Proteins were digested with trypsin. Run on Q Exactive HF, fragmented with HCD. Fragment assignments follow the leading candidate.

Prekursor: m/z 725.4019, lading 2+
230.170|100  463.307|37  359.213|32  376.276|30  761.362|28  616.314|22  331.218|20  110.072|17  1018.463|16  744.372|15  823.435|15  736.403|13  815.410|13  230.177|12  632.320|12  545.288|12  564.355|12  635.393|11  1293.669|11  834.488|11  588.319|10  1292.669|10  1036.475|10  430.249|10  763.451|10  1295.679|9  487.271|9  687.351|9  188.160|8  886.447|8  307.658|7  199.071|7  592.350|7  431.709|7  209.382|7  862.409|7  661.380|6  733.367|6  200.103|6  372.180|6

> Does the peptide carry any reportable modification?
Modified: yes (a TMT 6/10/11-plex tag on the N-terminus and a TMT 6/10/11-plex tag on K11).

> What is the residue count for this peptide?
It contains 11 residues.

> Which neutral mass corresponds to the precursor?
Mass (neutral) 1448.789 Da, computed as (m/z − 1.00728) × 2.

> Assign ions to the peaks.
376.28 -> y1; 463.31 -> y2; 564.36 -> y3; 635.39 -> y4; 763.45 -> y6; 834.49 -> y7; 359.21 -> b1; 430.25 -> b2; 487.27 -> b3; 616.31 -> b4; 687.35 -> b5; 744.37 -> b6; 815.41 -> b7; 886.45 -> b8; 331.22 -> a1; 588.32 -> a4; 200.10 -> int AGA; 230.17 -> intact tag

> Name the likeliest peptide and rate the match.
  (tmt)-EAGEAGAATSK(tmt)	very high, 99%

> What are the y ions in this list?
y1, y2, y3, y4, y6 and y7.

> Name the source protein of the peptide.
Splicing factor ESS-2 homolog (ESS2, Q96DF8), residues 24 to 34.

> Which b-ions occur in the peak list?
b1, b2, b3, b4, b5, b6, b7 and b8.